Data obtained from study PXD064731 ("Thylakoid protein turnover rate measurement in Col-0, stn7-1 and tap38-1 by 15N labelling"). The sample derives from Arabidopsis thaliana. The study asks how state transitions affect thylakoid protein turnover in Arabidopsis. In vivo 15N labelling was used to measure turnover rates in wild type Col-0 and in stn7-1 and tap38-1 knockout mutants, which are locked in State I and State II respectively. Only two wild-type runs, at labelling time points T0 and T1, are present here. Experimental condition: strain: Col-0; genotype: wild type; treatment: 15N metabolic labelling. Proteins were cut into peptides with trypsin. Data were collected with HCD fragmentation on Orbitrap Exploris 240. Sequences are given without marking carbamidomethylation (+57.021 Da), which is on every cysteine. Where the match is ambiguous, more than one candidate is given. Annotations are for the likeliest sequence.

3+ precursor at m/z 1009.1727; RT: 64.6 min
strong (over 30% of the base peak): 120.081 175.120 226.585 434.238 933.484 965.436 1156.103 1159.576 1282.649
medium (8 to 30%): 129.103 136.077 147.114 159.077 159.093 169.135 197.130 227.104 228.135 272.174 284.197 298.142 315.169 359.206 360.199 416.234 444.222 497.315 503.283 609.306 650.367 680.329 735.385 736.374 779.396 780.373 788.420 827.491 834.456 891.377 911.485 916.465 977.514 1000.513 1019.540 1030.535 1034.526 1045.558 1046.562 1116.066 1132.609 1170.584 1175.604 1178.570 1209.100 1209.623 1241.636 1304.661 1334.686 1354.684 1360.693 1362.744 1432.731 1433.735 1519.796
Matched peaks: y1 175.120, y5 650.367, y8 933.484, y9 1046.562, y10 1175.604, y11 1304.661, y12 1432.731, y13 1519.796, y20(2+) 1116.066, y21(2+) 1159.576, y22(2+) 1209.100, y23(2+) 1282.649, y25(2+) 1360.693, b6 609.306, y8-17 916.465, b5-18 444.222, int. GTGV 315.169, imm. F 120.081, imm. Y 136.077, y12 M+1 1433.735
Peptide matches: {"FGTGVFVSGYSASFVSKEEIPADQYALR": "very likely"}
Calculated monoisotopic mass: 3024.4869 Da; Share of listed intensity explained: 39%; Neutral mass: 3024.496 Da; Residues whose order the peaks leave open: F1-T3, G4-V5, G9-V15, P21-D23, Q24-L27